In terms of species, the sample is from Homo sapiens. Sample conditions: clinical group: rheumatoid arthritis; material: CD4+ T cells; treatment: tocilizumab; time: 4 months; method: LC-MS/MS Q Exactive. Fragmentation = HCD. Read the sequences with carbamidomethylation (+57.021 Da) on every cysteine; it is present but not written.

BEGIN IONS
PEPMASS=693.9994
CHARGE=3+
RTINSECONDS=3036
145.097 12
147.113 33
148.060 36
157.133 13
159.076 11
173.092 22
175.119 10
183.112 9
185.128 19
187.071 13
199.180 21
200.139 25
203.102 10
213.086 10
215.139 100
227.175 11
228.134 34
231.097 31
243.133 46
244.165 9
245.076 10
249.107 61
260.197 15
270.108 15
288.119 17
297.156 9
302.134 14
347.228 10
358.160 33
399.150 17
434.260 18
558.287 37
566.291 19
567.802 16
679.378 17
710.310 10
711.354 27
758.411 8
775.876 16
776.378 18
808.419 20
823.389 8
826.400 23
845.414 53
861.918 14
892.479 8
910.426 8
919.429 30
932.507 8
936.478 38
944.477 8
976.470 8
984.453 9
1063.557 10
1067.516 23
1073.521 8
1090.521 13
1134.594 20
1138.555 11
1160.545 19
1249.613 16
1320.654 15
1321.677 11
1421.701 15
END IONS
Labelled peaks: 147.113 y1 +K, 260.197 y2 +L, 347.228 y3 +S, 434.260 y4 +S, 932.507 y8, 1063.557 y9 +M, 1134.594 y10 +A, 567.802 y10^2+, 1249.613 y11 +D, 1320.654 y12 +A, 1421.701 y13 +T, 711.354 y13^2+, 775.876 y14^2+ +E, 826.400 y15^2+ +T, 861.918 y16^2+ +A, 919.429 y17^2+ +D, 243.133 b2 +LE, 358.160 b3 +D, 910.426 y17-H2O^2+, 215.139 a2, 270.108 internal-DAT-H2O, 288.119 internal-DAT, 302.134 internal-ATE, 776.378 y14^2+ 13C
Putative IDs:
1. LEDATETADAMNREVSSLK - 0.99
Modifications: none; Chemical formula: C84H142N24O35S; Calculated mass: 2078.9790 Da; Precursor mass error: -1.3 ppm; Intensity explained: 43%; Cleavages seen: 14 of 18; Species: Homo sapiens; Observed mass: 2078.976 Da; Residues the ladder does not order: L1-E2, N12-V15